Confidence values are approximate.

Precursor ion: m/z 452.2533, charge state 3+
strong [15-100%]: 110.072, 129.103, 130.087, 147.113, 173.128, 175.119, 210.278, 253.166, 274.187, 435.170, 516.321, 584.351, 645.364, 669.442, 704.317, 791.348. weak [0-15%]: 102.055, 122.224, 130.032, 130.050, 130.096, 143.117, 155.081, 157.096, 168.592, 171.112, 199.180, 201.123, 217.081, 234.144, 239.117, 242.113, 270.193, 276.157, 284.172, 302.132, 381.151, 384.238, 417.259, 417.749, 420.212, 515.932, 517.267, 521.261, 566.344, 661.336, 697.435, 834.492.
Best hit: RVGAISIHTDASK, 99%
Elemental formula: C57H99N19O19
Theoretical neutral mass: 1353.7365 Da
Precursor error: +1.2 ppm
Intensity explained: 45%
Protein match: Uncharacterized oxidoreductase YurR (yurR, O32159)
Location: 88-100
Species: Bacillus subtilis
Order not fixed by the main ion series: R1-A4, I5-S6, D10-A11
Fragment ions: imm. H = 110.072, y(1)-18 = 129.103, y(1)-17 = 130.087, y(1) = 147.113, y(2) = 234.144, b(4) = 384.238, b(8)^2+ = 417.749, y(4) = 420.212, b(10)-17^2+ = 517.267, y(5) = 521.261, b(6)-18 = 566.344, b(6) = 584.351, a(7) = 669.442, b(7) = 697.435, b(8) = 834.492

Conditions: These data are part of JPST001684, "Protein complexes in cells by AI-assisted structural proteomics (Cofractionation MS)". The material is from Bacillus subtilis subsp. subtilis str. 168. The sample: strain: 168. Cleavage enzyme: trypsin. The measurements were made on Q Exactive.